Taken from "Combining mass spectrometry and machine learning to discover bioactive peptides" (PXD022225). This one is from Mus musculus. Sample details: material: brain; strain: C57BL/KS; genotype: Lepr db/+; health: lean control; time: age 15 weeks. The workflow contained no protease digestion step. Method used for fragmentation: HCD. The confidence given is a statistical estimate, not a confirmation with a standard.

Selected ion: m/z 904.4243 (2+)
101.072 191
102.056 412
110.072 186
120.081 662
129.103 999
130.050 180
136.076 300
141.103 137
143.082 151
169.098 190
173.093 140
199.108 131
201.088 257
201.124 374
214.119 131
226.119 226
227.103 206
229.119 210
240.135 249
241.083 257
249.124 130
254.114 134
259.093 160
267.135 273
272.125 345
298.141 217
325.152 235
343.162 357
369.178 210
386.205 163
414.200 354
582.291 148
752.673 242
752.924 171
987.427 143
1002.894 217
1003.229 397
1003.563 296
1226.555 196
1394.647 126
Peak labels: immonium Q = 101.072; a1 = 102.056; immonium F = 120.081; a2 = 173.093; b2 = 201.088; int(AAA) = 214.119; int(AGP) = 226.119; int(AAP) = 240.135; y2-H2O = 249.124; b3-H2O = 254.114; y2 = 267.135; b3 = 272.125; b4-H2O = 325.152; b4 = 343.162; a5 = 386.205; b5 = 414.200; b7 = 582.291; y9 = 987.427; y12 = 1226.555; b16 = 1394.647
Interpretation: EAAAAPAPAAGPGQM(+15.99)SFTF
Posterior probability: 90%
Modified residues: oxidation on M15 | Elemental formula: C80H118N20O26S | Calculated monoisotopic mass: 1806.8247 Da | Mass error: +5.2 ppm | Share of listed intensity explained: 48% | Protein: ATP synthase F(1) complex subunit delta, mitochondrial (Atp5f1d, Q9D3D9) | Measured neutral mass: 1806.834 Da | Residues whose order the peaks leave open: E1-A2, P6-A7, P8-A10, G11-S16, T18-F19